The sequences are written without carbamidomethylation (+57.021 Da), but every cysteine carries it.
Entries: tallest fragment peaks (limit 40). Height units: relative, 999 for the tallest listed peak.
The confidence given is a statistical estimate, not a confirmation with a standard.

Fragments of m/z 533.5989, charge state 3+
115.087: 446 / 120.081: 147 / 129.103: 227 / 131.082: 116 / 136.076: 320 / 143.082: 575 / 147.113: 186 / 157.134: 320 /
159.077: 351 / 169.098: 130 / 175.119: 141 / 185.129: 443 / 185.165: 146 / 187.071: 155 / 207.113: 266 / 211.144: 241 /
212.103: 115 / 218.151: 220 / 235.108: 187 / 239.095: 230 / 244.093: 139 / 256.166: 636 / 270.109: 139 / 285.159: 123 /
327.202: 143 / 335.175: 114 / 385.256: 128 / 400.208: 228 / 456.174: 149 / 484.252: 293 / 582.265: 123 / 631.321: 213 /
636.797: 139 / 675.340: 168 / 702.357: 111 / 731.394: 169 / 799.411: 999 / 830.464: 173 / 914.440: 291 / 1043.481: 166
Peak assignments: 147.113 = y1 | 218.151 = y2 | 484.252 = y4 | 631.321 = y5 | 702.357 = y6 | 799.411 = y7 | 400.208 = y7(2+) | 914.440 = y8 | 1043.481 = y9 | 636.797 = y12(2+) | 143.082 = b2 | 256.166 = b3 | 327.202 = b4 | 129.103 = y1-H2O | 115.087 = a2 | 131.082 = internal-GT-CO | 157.134 = internal-AL-CO | 159.077 = internal-GT | 169.098 = internal-PA | 185.129 = internal-AL | 582.265 = internal-PAFHE | 120.081 = F immonium
Top hit: AALAAGTEDPAFHEAK
Est. probability: 99%
Chemical formula: C70H107N19O24
Theoretical neutral mass: 1597.7736 Da
Matched intensity: 68%
Observed mass: 1597.775 Da

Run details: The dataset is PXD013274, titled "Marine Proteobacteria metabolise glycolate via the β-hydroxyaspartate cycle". In terms of species, the sample is from Paracoccus denitrificans PD1222. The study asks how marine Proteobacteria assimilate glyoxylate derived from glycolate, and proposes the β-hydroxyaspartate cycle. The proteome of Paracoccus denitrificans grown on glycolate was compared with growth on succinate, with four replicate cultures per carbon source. Sample conditions: strain: PD1222; material: cells; time: mid-exponential phase; extract: SDS lysate, tryptic peptides (SP3). The sample was digested using trypsin. Measured on Q Exactive.